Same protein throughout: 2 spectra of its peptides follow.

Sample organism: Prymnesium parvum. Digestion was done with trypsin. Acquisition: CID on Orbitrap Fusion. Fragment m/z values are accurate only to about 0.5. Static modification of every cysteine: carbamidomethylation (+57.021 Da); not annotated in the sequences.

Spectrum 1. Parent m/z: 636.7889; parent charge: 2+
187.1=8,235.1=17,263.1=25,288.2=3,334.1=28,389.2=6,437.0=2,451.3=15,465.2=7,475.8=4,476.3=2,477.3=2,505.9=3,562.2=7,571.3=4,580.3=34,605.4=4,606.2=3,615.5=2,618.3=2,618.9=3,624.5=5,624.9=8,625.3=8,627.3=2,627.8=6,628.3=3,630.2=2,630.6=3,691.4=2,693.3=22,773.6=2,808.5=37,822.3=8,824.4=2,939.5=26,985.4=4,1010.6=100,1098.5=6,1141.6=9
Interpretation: MMAMDIEYLR
Est. probability: 0.99
Also possible: none close
Matched peaks:
* 235.1 = a(2)
* 263.1 = b(2)
* 288.2 = y(2)
* 334.1 = b(3)
* 451.3 = y(3)
* 465.2 = b(4)
* 505.9 = y(8)(2+)
* 571.3 = y(9)(2+)
* 580.3 = y(4)
* 627.8 = prec-H2O(2+)
* 693.3 = b(6) or y(5)
* 808.5 = y(6)
* 822.3 = b(7)
* 939.5 = y(7)
* 985.4 = b(8)
* 1010.6 = y(8)
* 1098.5 = b(9)
* 1141.6 = y(9)

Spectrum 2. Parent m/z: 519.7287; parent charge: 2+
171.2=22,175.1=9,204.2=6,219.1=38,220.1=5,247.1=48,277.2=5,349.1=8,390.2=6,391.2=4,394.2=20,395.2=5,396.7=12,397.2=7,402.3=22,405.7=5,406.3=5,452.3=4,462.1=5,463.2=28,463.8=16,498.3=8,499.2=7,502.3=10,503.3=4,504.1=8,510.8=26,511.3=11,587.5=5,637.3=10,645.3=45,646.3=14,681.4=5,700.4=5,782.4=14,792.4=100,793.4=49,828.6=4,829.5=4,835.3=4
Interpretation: DMFENPTGK
Est. probability: 0.99
Also possible: none close
Matched peaks:
* 204.2 = y(2)
* 219.1 = a(2)
* 247.1 = b(2)
* 394.2 = b(3)
* 395.2 = b(3) iso1
* 396.7 = y(7)(2+)
* 402.3 = y(4)
* 498.3 = y(5)-H2O
* 510.8 = prec-H2O(2+)
* 637.3 = b(5)
* 645.3 = y(6)
* 646.3 = y(6) iso1
* 792.4 = y(7)
* 793.4 = y(7) iso1
* 835.3 = b(7)

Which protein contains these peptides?
GH16 domain-containing protein (AB1Y20_003071, A0AB34JCJ9).

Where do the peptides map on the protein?
DMFENPTGK (186-194), MMAMDIEYLR (564-573).

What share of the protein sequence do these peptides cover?
Coverage 2% (19/767 residues).